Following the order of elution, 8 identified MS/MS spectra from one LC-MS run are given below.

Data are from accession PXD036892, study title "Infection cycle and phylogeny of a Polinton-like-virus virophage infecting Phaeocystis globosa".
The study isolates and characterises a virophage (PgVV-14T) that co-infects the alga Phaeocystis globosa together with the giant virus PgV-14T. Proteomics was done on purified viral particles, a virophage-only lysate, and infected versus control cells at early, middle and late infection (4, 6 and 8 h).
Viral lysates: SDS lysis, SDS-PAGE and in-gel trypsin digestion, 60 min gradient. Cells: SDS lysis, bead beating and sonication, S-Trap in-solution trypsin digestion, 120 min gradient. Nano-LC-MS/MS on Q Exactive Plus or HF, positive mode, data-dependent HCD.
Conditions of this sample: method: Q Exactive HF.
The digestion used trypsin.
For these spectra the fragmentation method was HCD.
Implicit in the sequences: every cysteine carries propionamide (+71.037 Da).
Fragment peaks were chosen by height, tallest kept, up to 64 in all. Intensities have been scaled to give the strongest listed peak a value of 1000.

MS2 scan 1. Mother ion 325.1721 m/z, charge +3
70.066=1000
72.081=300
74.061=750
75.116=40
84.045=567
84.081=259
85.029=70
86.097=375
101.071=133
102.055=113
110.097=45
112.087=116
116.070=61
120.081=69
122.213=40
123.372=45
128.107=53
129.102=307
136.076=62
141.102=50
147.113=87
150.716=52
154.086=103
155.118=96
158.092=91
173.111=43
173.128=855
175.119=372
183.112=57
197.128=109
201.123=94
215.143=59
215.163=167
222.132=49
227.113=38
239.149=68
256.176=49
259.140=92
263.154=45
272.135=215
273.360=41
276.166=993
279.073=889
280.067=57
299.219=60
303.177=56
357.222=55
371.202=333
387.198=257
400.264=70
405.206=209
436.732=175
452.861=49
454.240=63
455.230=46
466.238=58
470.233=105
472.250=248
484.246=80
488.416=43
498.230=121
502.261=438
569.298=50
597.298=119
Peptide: TVRDPETR
Match confidence: high
Precursor error: -4.5 ppm; Cleavages seen: 7 of 7; Neutral mass: 972.494 Da
Ion assignments:
70.066=1000 immonium P
72.081=300 immonium V
74.061=750 a(1)
75.116=40 ?
84.045=567 immonium E-H2O
84.081=259 ?
85.029=70 ?
86.097=375 ?
101.071=133 ?
102.055=113 immonium E
110.097=45 ?
112.087=116 immonium R-NH3
116.070=61 ?
120.081=69 ?
122.213=40 ?
123.372=45 ?
128.107=53 ?
129.102=307 ?
136.076=62 ?
141.102=50 ?
147.113=87 ?
150.716=52 ?
154.086=103 ?
155.118=96 ?
158.092=91 y(1)-NH3
173.111=43 ?
173.128=855 a(2)
175.119=372 y(1)
183.112=57 b(2)-H2O
197.128=109 ?
201.123=94 b(2)
215.143=59 ?
215.163=167 ?
222.132=49 ?
227.113=38 ?
239.149=68 ?
256.176=49 int. VR
259.140=92 y(2)-NH3
263.154=45 ?
272.135=215 int. RD
273.360=41 ?
276.166=993 y(2)
279.073=889 ?
280.067=57 ?
299.219=60 ?
303.177=56 ?
357.222=55 b(3)
371.202=333 int. VRD
387.198=257 y(6)²⁺
400.264=70 ?
405.206=209 y(3)
436.732=175 y(7)²⁺
452.861=49 ?
454.240=63 b(4)-H2O
455.230=46 ?
466.238=58 ?
470.233=105 ?
472.250=248 b(4)
484.246=80 y(4)-H2O
488.416=43 ?
498.230=121 int. RDPE
502.261=438 y(4)
569.298=50 b(5)
597.298=119 ?

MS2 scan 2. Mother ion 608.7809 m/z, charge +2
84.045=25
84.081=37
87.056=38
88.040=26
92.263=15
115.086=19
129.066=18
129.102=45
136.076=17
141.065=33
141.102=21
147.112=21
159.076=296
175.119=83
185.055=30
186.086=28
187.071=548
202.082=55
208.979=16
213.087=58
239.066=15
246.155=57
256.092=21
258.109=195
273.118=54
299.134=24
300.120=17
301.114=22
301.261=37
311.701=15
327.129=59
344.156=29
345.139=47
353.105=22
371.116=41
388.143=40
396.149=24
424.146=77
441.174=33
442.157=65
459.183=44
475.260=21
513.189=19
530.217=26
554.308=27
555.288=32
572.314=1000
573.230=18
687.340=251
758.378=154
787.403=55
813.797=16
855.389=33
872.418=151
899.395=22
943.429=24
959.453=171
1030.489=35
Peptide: DAASNADPTQAR
Match confidence: high
Precursor error: -0.6 ppm; Cleavages seen: 9 of 11; Neutral mass: 1215.547 Da
Ion assignments:
84.045=25 immonium Q-NH3
84.081=37 ?
87.056=38 immonium N
88.040=26 a(1)
92.263=15 ?
115.086=19 ?
129.066=18 ?
129.102=45 ?
136.076=17 ?
141.065=33 ?
141.102=21 ?
147.112=21 ?
159.076=296 a(2)
175.119=83 y(1)
185.055=30 ?
186.086=28 int. NA
187.071=548 b(2)
202.082=55 int. SN
208.979=16 ?
213.087=58 int. DP
239.066=15 ?
246.155=57 y(2)
256.092=21 ?
258.109=195 b(3)
273.118=54 int. ASN
299.134=24 ?
300.120=17 ?
301.114=22 int. NAD
301.261=37 ?
311.701=15 ?
327.129=59 b(4)-H2O
344.156=29 int. AASN
345.139=47 b(4)
353.105=22 ?
371.116=41 ?
388.143=40 int. SNAD
396.149=24 ?
424.146=77 ?
441.174=33 b(5)-H2O
442.157=65 b(5)-NH3
459.183=44 b(5)
475.260=21 y(4)
513.189=19 b(6)-NH3
530.217=26 b(6)
554.308=27 y(5)-H2O
555.288=32 y(5)-NH3
572.314=1000 y(5)
573.230=18 ?
687.340=251 y(6)
758.378=154 y(7)
787.403=55 ?
813.797=16 ?
855.389=33 y(8)-NH3
872.418=151 y(8)
899.395=22 ?
943.429=24 ?
959.453=171 y(9)
1030.489=35 y(10)

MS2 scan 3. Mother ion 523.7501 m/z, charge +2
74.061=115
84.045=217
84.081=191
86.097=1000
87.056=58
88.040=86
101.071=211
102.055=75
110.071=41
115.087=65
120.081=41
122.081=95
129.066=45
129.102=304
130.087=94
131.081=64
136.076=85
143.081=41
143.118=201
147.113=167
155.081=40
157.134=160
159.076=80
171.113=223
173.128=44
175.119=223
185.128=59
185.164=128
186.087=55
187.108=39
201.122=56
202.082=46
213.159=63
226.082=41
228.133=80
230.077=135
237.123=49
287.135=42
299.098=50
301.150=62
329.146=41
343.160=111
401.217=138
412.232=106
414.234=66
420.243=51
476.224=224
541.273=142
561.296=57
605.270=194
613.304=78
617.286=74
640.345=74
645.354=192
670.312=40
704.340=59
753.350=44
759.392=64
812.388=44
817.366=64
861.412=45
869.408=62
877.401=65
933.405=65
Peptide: LGGDVEGPM[Oxidation]R
Match confidence: high
Precursor error: -0.6 ppm; Cleavages seen: 7 of 9; Neutral mass: 1045.486 Da
Ion assignments:
74.061=115 ?
84.045=217 immonium E-H2O
84.081=191 ?
86.097=1000 immonium L/I
87.056=58 ?
88.040=86 immonium D
101.071=211 ?
102.055=75 immonium E
110.071=41 ?
115.087=65 ?
120.081=41 ?
122.081=95 ?
129.066=45 ?
129.102=304 ?
130.087=94 ?
131.081=64 ?
136.076=85 ?
143.081=41 ?
143.118=201 a(2)
147.113=167 ?
155.081=40 ?
157.134=160 ?
159.076=80 ?
171.113=223 b(2)
173.128=44 ?
175.119=223 y(1)
185.128=59 ?
185.164=128 ?
186.087=55 ?
187.108=39 ?
201.122=56 ?
202.082=46 ?
213.159=63 ?
226.082=41 ?
228.133=80 b(3)
230.077=135 int. GGD
237.123=49 ?
287.135=42 ?
299.098=50 ?
301.150=62 ?
329.146=41 int. GGDV
343.160=111 b(4)
401.217=138 ?
412.232=106 y(4)-CH4SO
414.234=66 ?
420.243=51 ?
476.224=224 y(4)
541.273=142 y(5)-CH4SO
561.296=57 ?
605.270=194 y(5)
613.304=78 ?
617.286=74 ?
640.345=74 ?
645.354=192 ?
670.312=40 ?
704.340=59 y(6)
753.350=44 ?
759.392=64 ?
812.388=44 y(8)-CH4SO
817.366=64 ?
861.412=45 ?
869.408=62 y(9)-CH4SO
877.401=65 ?
933.405=65 y(9)

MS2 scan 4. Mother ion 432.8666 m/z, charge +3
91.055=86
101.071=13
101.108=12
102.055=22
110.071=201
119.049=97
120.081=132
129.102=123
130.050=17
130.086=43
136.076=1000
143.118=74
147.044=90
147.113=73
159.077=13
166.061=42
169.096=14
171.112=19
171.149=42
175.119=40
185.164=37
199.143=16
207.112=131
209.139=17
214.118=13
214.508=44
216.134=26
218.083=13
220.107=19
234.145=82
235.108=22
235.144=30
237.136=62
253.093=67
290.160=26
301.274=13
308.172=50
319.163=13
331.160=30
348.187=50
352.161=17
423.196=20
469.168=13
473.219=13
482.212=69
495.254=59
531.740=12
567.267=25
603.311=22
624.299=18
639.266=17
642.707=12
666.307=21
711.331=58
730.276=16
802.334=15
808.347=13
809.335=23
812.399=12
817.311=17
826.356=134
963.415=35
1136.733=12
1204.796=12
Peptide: YAVHDSEFNSK
Match confidence: high
Precursor error: -0.2 ppm; Cleavages seen: 10 of 10; Neutral mass: 1295.578 Da
Ion assignments:
91.055=86 ?
101.071=13 ?
101.108=12 immonium K
102.055=22 immonium E
110.071=201 immonium H
119.049=97 ?
120.081=132 immonium F
129.102=123 y(1)-H2O
130.050=17 ?
130.086=43 y(1)-NH3
136.076=1000 immonium Y
143.118=74 int. AV-CO
147.044=90 ?
147.113=73 y(1)
159.077=13 ?
166.061=42 ?
169.096=14 ?
171.112=19 int. AV
171.149=42 ?
175.119=40 ?
185.164=37 ?
199.143=16 ?
207.112=131 a(2)
209.139=17 int. VH-CO
214.118=13 ?
214.508=44 ?
216.134=26 y(2)-H2O
218.083=13 ?
220.107=19 ?
234.145=82 y(2)
235.108=22 b(2)
235.144=30 ?
237.136=62 int. VH
253.093=67 int. HD
290.160=26 ?
301.274=13 ?
308.172=50 int. AVH
319.163=13 ?
331.160=30 y(3)-NH3
348.187=50 y(3)
352.161=17 int. VHD
423.196=20 int. AVHD
469.168=13 int. HDSE
473.219=13 ?
482.212=69 y(8)²⁺
495.254=59 y(4)
531.740=12 y(9)²⁺
567.267=25 y(10)²⁺
603.311=22 ?
624.299=18 y(5)
639.266=17 ?
642.707=12 ?
666.307=21 ?
711.331=58 y(6)
730.276=16 ?
802.334=15 b(7)
808.347=13 y(7)-H2O
809.335=23 y(7)-NH3
812.399=12 ?
817.311=17 ?
826.356=134 y(7)
963.415=35 y(8)
1136.733=12 ?
1204.796=12 ?

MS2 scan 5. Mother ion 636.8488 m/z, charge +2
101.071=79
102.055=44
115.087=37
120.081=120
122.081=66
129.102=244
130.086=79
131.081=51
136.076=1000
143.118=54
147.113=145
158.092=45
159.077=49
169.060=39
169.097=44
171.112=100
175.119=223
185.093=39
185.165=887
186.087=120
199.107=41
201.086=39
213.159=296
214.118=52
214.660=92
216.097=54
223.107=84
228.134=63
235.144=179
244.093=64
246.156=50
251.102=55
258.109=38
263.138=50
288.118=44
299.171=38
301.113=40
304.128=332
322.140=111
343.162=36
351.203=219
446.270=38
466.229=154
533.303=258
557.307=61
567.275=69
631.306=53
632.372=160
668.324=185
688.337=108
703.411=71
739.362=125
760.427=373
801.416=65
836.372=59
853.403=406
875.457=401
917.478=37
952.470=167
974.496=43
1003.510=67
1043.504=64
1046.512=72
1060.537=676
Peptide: VIGQDGAVSSIAR
Match confidence: high
Precursor error: -0.2 ppm; Cleavages seen: 10 of 12; Neutral mass: 1271.683 Da
Ion assignments:
101.071=79 immonium Q
102.055=44 ?
115.087=37 ?
120.081=120 ?
122.081=66 ?
129.102=244 ?
130.086=79 ?
131.081=51 ?
136.076=1000 ?
143.118=54 ?
147.113=145 ?
158.092=45 y(1)-NH3
159.077=49 ?
169.060=39 ?
169.097=44 ?
171.112=100 ?
175.119=223 y(1)
185.093=39 ?
185.165=887 a(2)
186.087=120 ?
199.107=41 ?
201.086=39 ?
213.159=296 b(2)
214.118=52 ?
214.660=92 ?
216.097=54 ?
223.107=84 ?
228.134=63 int. GAV
235.144=179 ?
244.093=64 int. DGA
246.156=50 y(2)
251.102=55 ?
258.109=38 ?
263.138=50 ?
288.118=44 ?
299.171=38 int. IGQ
301.113=40 int. GQD
304.128=332 ?
322.140=111 ?
343.162=36 int. DGAV
351.203=219 ?
446.270=38 y(4)
466.229=154 ?
533.303=258 y(5)
557.307=61 ?
567.275=69 ?
631.306=53 ?
632.372=160 y(6)
668.324=185 ?
688.337=108 ?
703.411=71 y(7)
739.362=125 ?
760.427=373 y(8)
801.416=65 ?
836.372=59 ?
853.403=406 ?
875.457=401 y(9)
917.478=37 ?
952.470=167 ?
974.496=43 ?
1003.510=67 y(10)
1043.504=64 y(11)-NH3
1046.512=72 ?
1060.537=676 y(11)

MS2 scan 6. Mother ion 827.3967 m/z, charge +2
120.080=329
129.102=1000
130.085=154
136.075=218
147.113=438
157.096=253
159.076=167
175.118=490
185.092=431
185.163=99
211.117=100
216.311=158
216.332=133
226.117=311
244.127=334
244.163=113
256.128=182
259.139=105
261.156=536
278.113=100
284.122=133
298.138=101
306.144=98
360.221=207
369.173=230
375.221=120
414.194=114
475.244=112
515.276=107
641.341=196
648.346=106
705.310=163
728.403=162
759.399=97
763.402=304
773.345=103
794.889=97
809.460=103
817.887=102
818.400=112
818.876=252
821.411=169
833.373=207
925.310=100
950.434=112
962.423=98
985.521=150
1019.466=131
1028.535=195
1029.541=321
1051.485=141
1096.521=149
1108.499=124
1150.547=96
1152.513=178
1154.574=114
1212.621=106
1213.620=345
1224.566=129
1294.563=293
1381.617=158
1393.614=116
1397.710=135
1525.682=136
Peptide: KDGEQFQFQADVNK
Match confidence: high
Precursor error: -0.4 ppm; Cleavages seen: 10 of 13; Neutral mass: 1652.779 Da
Ion assignments:
120.080=329 immonium F
129.102=1000 y(1)-H2O
130.085=154 y(1)-NH3
136.075=218 ?
147.113=438 y(1)
157.096=253 ?
159.076=167 ?
175.118=490 ?
185.092=431 ?
185.163=99 ?
211.117=100 ?
216.311=158 ?
216.332=133 ?
226.117=311 b(2)-H2O
244.127=334 b(2)
244.163=113 ?
256.128=182 ?
259.139=105 ?
261.156=536 y(2)
278.113=100 ?
284.122=133 b(3)-NH3
298.138=101 ?
306.144=98 ?
360.221=207 y(3)
369.173=230 ?
375.221=120 ?
414.194=114 int. QADV
475.244=112 y(4)
515.276=107 ?
641.341=196 ?
648.346=106 ?
705.310=163 b(6)
728.403=162 ?
759.399=97 ?
763.402=304 ?
773.345=103 ?
794.889=97 ?
809.460=103 ?
817.887=102 ?
818.400=112 ?
818.876=252 precursor-NH3²⁺
821.411=169 y(7)
833.373=207 b(7)
925.310=100 ?
950.434=112 ?
962.423=98 b(8)-H2O
985.521=150 ?
1019.466=131 ?
1028.535=195 ?
1029.541=321 ?
1051.485=141 ?
1096.521=149 y(9)
1108.499=124 b(9)
1150.547=96 ?
1152.513=178 ?
1154.574=114 ?
1212.621=106 ?
1213.620=345 ?
1224.566=129 ?
1294.563=293 b(11)
1381.617=158 ?
1393.614=116 b(12)
1397.710=135 ?
1525.682=136 y(13)

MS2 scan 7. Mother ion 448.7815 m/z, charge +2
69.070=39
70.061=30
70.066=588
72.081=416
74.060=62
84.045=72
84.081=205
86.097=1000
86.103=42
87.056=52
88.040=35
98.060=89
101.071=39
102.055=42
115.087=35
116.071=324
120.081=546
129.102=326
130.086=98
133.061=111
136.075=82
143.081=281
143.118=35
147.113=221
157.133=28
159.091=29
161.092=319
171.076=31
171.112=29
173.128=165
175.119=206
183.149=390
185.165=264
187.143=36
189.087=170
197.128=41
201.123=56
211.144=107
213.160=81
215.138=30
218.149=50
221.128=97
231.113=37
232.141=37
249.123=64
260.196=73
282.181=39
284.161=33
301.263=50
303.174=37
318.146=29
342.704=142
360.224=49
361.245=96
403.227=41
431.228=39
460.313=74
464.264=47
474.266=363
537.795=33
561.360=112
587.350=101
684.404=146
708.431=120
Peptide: IVPIAIDR
Match confidence: high
Precursor error: -0.7 ppm; Cleavages seen: 5 of 7; Neutral mass: 895.548 Da
Ion assignments:
69.070=39 ?
70.061=30 ?
70.066=588 immonium P
72.081=416 immonium V
74.060=62 ?
84.045=72 ?
84.081=205 ?
86.097=1000 immonium L/I
86.103=42 ?
87.056=52 ?
88.040=35 immonium D
98.060=89 ?
101.071=39 ?
102.055=42 ?
115.087=35 ?
116.071=324 ?
120.081=546 ?
129.102=326 ?
130.086=98 ?
133.061=111 ?
136.075=82 ?
143.081=281 ?
143.118=35 ?
147.113=221 ?
157.133=28 ?
159.091=29 ?
161.092=319 ?
171.076=31 ?
171.112=29 ?
173.128=165 ?
175.119=206 y(1)
183.149=390 ?
185.165=264 a(2)
187.143=36 ?
189.087=170 ?
197.128=41 ?
201.123=56 ?
211.144=107 ?
213.160=81 b(2)
215.138=30 ?
218.149=50 ?
221.128=97 ?
231.113=37 ?
232.141=37 ?
249.123=64 ?
260.196=73 ?
282.181=39 int. PIA
284.161=33 ?
301.263=50 ?
303.174=37 ?
318.146=29 ?
342.704=142 y(6)²⁺
360.224=49 ?
361.245=96 ?
403.227=41 y(3)
431.228=39 ?
460.313=74 ?
464.264=47 ?
474.266=363 y(4)
537.795=33 ?
561.360=112 ?
587.350=101 y(5)
684.404=146 y(6)
708.431=120 ?
Probable second peptide in the scan: STFTVTLK, charge 2, m/z 448.76; its peaks: 147.11 -> y(1), 189.09 -> b(2), 260.20 -> y(2), 361.25 -> y(3), 460.31 -> y(4), 561.36 -> y(5), 708.43 -> y(6)

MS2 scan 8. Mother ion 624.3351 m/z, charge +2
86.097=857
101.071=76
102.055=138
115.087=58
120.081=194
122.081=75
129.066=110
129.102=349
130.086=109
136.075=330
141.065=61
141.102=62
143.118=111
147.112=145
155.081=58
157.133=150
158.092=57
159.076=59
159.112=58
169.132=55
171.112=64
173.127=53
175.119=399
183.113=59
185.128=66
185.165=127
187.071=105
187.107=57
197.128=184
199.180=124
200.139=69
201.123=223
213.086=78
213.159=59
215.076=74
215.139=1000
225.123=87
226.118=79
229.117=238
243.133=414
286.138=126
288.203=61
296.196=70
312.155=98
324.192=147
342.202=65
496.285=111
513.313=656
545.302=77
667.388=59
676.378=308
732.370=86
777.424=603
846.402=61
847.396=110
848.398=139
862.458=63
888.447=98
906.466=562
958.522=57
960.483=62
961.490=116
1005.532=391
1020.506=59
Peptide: EIVETYPQLR
Match confidence: high
Precursor error: -0.1 ppm; Cleavages seen: 7 of 9; Neutral mass: 1246.656 Da
Ion assignments:
86.097=857 immonium L/I
101.071=76 immonium Q
102.055=138 a(1)
115.087=58 ?
120.081=194 ?
122.081=75 ?
129.066=110 ?
129.102=349 ?
130.086=109 ?
136.075=330 immonium Y
141.065=61 ?
141.102=62 ?
143.118=111 ?
147.112=145 ?
155.081=58 ?
157.133=150 ?
158.092=57 y(1)-NH3
159.076=59 ?
159.112=58 ?
169.132=55 ?
171.112=64 ?
173.127=53 ?
175.119=399 y(1)
183.113=59 ?
185.128=66 ?
185.165=127 int. IV-CO
187.071=105 ?
187.107=57 ?
197.128=184 ?
199.180=124 ?
200.139=69 ?
201.123=223 int. VE-CO
213.086=78 ?
213.159=59 int. IV
215.076=74 ?
215.139=1000 a(2)
225.123=87 b(2)-H2O
226.118=79 int. PQ
229.117=238 int. VE
243.133=414 b(2)
286.138=126 ?
288.203=61 y(2)
296.196=70 ?
312.155=98 ?
324.192=147 b(3)-H2O
342.202=65 b(3)
496.285=111 y(4)-NH3
513.313=656 y(4)
545.302=77 ?
667.388=59 ?
676.378=308 y(5)
732.370=86 ?
777.424=603 y(6)
846.402=61 ?
847.396=110 ?
848.398=139 ?
862.458=63 ?
888.447=98 ?
906.466=562 y(7)
958.522=57 ?
960.483=62 ?
961.490=116 ?
1005.532=391 y(8)
1020.506=59 ?